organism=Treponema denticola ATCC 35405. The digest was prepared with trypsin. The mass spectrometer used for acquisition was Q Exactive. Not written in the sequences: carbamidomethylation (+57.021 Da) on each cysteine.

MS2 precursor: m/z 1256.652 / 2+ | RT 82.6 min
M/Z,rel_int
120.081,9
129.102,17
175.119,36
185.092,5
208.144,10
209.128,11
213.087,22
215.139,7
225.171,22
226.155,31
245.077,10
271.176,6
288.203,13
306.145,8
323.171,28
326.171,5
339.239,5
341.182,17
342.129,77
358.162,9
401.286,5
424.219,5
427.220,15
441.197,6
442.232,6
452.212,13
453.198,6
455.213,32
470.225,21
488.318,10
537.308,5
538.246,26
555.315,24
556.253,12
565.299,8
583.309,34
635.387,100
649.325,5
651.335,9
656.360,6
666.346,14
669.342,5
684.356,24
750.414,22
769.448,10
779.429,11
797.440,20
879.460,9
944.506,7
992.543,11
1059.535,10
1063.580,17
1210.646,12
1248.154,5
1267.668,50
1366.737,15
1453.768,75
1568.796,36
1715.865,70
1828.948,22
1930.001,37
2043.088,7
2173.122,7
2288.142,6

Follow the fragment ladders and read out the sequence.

Taking the precursor at m/z 1256.652 with its charge of 2+, we get a neutral mass of 2511.289 Da.

y series (read from the C-terminus; start 19.018, water plus a proton):
y1 175.119: +156.101 = R
y2 288.203: +113.084 = L/I
y3 401.286: +113.083 = L/I
y4 488.318: +87.032 = S
y5 635.387: +147.069 = F
y6 750.414: +115.027 = D
y7 879.460: +129.046 = E
y8 992.543: +113.083 = L/I
y9 1063.580: +71.037 = A
y10 1210.646: +147.066 = F
y11 1267.668: +57.022 = G
y12 1366.737: +99.069 = V
y13 1453.768: +87.031 = S
y14 1568.796: +115.028 = D
y15 1715.865: +147.069 = F
y16 1828.948: +113.083 = L/I
y17 1930.001: +101.053 = T
y18 2043.088: +113.087 = L/I
MH+ minus the last y ion: 469.21 = a stretch of undetermined residues

The b-ion series, read from the N-terminus, with a start of 1.007 (one proton):
b2 226.155: +225.148 = tentatively K + P, order unknown
b3 341.182: +115.027 = D
b4 470.225: +129.043 = E
b5 583.309: +113.084 = L/I
b6 684.356: +101.047 = T
b7 797.440: +113.084 = L/I
b8 944.506: +147.066 = F
b9 1059.535: +115.029 = D

That gives <gap 225.148>DELTLFDSVGFALEDFSLLR; these steps do not settle the rest. L stands for leucine or isoleucine, which have the same mass.

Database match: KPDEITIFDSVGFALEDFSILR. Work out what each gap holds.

225.148 = KP (calculated 225.148)
Whole peptide: calculated 2511.290 Da, measured 2511.289.

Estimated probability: 0.99
Marked peaks: [(120.081, "imm(F)"), (175.119, "y1"), (185.092, "PD-CO internal"), (208.144, "b2-H2O"), (209.128, "b2-NH3"), (213.087, "PD internal"), (215.139, "IT internal"), (226.155, "b2"), (245.077, "DE internal"), (271.176, "y2-NH3"), (288.203, "y2"), (323.171, "b3-H2O"), (341.182, "b3"), (342.129, "PDE internal"), (358.162, "DEI internal"), (401.286, "y3"), (442.232, "a4"), (452.212, "b4-H2O"), (453.198, "b4-NH3"), (455.213, "PDEI internal"), (470.225, "b4"), (488.318, "y4"), (555.315, "a5"), (565.299, "b5-H2O"), (583.309, "b5"), (635.387, "y5"), (656.360, "a6"), (666.346, "b6-H2O"), (669.342, "PDEITI internal"), (684.356, "b6"), (750.414, "y6"), (769.448, "a7"), (779.429, "b7-H2O"), (797.440, "b7"), (879.460, "y7"), (944.506, "b8"), (992.543, "y8"), (1059.535, "b9"), (1063.580, "y9"), (1210.646, "y10"), (1267.668, "y11"), (1366.737, "y12"), (1453.768, "y13"), (1568.796, "y14"), (1715.865, "y15"), (1828.948, "y16"), (1930.001, "y17"), (2043.088, "y18")]